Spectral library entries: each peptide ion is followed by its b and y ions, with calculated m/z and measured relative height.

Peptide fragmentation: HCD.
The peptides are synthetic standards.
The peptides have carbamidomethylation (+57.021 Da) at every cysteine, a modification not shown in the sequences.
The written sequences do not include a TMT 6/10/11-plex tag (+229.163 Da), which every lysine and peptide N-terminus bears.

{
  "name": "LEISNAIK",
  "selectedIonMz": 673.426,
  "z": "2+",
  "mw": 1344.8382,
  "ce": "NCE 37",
  "mz_values": [343.254,376.276,472.297,489.360,560.397,585.381,672.413,674.440,761.472,786.456,857.493,874.556,970.577,1003.599],
  "intensity_values": [44,80,100,31,26,34,23,19,51,37,55,29,29,31],
  "annotation": ["b1","y1","b2","y2","y3","b3","b4","y4","y5","b5","b6","y6","b7","y7"]
}

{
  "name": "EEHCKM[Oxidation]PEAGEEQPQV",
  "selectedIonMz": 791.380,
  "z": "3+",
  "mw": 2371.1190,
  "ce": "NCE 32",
  "mz_values": [246.145,343.198,359.213,471.256,488.255,571.805,625.314,645.323,758.370,786.363,793.889,794.398,822.400,886.921,942.943,951.442,1007.464,1015.472],
  "intensity_values": [10,100,4,2,5,6,6,18,16,2,13,7,7,19,3,42,2,94],
  "annotation": ["y2","y3","b1","y4","b2","b5²⁺","b3","b6²⁺","b8²⁺","y7","b9²⁺","y12²⁺","b10²⁺","b11²⁺","y14²⁺","b12²⁺","y15²⁺","b13²⁺"]
}

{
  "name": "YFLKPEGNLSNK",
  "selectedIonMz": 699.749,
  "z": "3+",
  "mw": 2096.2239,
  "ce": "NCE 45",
  "mz_values": [376.276,393.234,490.319,505.826,540.302,577.351,618.873,647.384,653.386,704.405,804.478,861.499,990.542,1010.644,1087.594],
  "intensity_values": [39,100,28,16,99,41,8,4,48,12,5,20,7,9,43],
  "annotation": ["y1","b1","y2","b4²⁺","b2","y3","b6²⁺","b7²⁺","b3","b8²⁺","y5","y6","y7","b4","y8"]
}

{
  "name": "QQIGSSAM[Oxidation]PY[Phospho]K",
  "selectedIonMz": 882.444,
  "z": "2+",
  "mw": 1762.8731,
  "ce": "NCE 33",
  "mz_values": [358.229,376.276,486.287,599.371,619.305,656.393,716.358,743.425,830.457,863.394,901.494,934.431,1021.463,1048.529,1108.495,1165.516,1278.600,1388.612,1406.659],
  "intensity_values": [62,33,70,56,4,21,100,22,22,12,41,5,5,26,5,18,9,4,3],
  "annotation": ["b1","y1","b2","b3","y2","b4","y3","b5","b6","y4","b7","y5","y6","b8","y7","y8","y9","b10","y10"]
}

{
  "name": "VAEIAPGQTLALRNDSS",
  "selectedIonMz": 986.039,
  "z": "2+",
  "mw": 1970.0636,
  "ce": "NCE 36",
  "mz_values": [329.239,400.276,529.318,578.253,629.823,642.402,691.337,713.440,762.374,775.467,810.492,832.488,867.514,875.458,890.002,933.518,976.506,995.572,1096.620,1104.564,1161.586,1209.704,1258.639,1280.741,1329.676,1393.825,1442.760,1571.802,1642.839],
  "intensity_values": [42,27,100,4,1,54,3,66,6,4,1,1,3,4,22,3,4,5,4,2,4,3,46,3,27,2,16,7,19],
  "annotation": ["b1","b2","b3","y5","y12²⁺","b4","y6","b5","y7","b13²⁺","b6","b14²⁺","b7","y8","b15²⁺","b16²⁺","y9","b8","b9","y10","y11","b10","y12","b11","y13","b12","y14","y15","y16"]
}